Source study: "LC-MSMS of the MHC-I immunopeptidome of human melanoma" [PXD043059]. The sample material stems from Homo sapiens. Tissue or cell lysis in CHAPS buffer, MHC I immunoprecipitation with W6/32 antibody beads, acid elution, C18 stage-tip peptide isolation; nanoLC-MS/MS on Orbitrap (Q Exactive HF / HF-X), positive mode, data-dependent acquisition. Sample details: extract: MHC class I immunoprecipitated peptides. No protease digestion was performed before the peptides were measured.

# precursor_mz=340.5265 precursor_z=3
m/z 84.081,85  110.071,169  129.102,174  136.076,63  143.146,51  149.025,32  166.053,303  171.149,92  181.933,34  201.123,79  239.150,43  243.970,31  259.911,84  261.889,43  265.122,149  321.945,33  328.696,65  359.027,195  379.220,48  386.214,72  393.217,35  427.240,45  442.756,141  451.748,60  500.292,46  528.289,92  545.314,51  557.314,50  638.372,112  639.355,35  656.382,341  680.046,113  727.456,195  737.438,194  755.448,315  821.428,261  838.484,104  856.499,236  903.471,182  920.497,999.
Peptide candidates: {"VVRGNTKVM[+15.9949]": "99%"}
Mass error: -1.6 ppm; Matched intensity: 59%; Backbone bonds with an ion: 5 of 8; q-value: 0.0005; Protein: TOM1-like protein 2 (TOM1L2, Q6ZVM7); Residues: 230-238; Protein's organism: Homo sapiens
Assignments: 84.081 = imm. K-17, 166.053 = y1, 171.149 = a2, 201.123 = y2-64, 265.122 = y2, 393.217 = y3, 427.240 = internal VRGN, 451.748 = y8-18^2+, 727.456 = a7, 737.438 = b7-18, 755.448 = b7, 821.428 = y7, 856.499 = y8-64, 903.471 = y8-17, 920.497 = y8